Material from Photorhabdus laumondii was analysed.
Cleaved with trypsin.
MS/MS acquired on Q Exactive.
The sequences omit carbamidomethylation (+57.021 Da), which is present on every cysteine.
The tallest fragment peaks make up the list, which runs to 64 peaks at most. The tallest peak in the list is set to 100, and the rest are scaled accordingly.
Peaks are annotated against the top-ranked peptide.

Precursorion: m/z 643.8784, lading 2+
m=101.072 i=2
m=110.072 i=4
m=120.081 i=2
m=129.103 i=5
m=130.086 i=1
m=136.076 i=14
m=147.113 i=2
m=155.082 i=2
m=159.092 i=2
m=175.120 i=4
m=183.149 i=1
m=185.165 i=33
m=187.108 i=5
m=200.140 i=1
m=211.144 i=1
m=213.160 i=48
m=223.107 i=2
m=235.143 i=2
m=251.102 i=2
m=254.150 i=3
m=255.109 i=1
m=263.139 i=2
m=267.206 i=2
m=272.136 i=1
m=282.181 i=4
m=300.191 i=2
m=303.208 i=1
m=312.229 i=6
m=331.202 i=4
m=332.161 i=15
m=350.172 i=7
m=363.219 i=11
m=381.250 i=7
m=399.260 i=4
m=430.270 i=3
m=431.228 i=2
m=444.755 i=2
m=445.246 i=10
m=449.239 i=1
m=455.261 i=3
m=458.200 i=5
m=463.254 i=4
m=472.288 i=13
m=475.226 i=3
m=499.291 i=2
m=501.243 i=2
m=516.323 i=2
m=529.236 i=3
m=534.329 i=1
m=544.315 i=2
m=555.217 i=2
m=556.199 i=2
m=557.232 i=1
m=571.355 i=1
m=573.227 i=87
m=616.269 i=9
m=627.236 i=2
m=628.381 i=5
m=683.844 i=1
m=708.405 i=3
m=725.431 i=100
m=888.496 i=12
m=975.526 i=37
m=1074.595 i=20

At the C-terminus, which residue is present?
Arginine, R.

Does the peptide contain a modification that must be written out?
No modification to report.

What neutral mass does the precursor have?
Result 1285.742 Da; calc: (m/z − 1.00728) × 2.

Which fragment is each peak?
y1 +R (175.120), y4 +PLS (472.288), y5 +V (571.355), y6 +G (628.381), y7 +P (725.431), y7++ (363.219), y8 +Y (888.496), y8++ (444.755), y9 +S (975.526), y10 +V (1074.595), b2 +VL (213.160), b3 +V (312.229), b4 +S (399.260), y4-NH3 (455.261), y7-NH3 (708.405), b4-H2O (381.250), b5-H2O (544.315), a2 (185.165), int. PG (155.082), int. PL-CO (183.149), int. VS (187.108), int. PL (211.144), int. SY-CO (223.107), int. SY (251.102), int. PGV (254.150), int. LVS-H2O (282.181), int. LVS (300.191), int. VSY-H2O (332.161), int. VSY (350.172), int. LVSY (463.254), imm(Y) (136.076)

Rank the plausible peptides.
#1 VLVSYPGVPLSR: almost certain, 99%

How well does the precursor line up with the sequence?
Theory gives m/z 643.8770; the error is then +2.2 ppm.

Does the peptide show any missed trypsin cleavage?
No site was missed.

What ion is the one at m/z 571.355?
Peak m/z 571.355 -> y5: the last 5 residues (VPLSR), charge 1+.

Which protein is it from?
DNA-binding dual transcriptional regulator OmpR (ompR, A0A6L9JPL0), residues 173 to 184.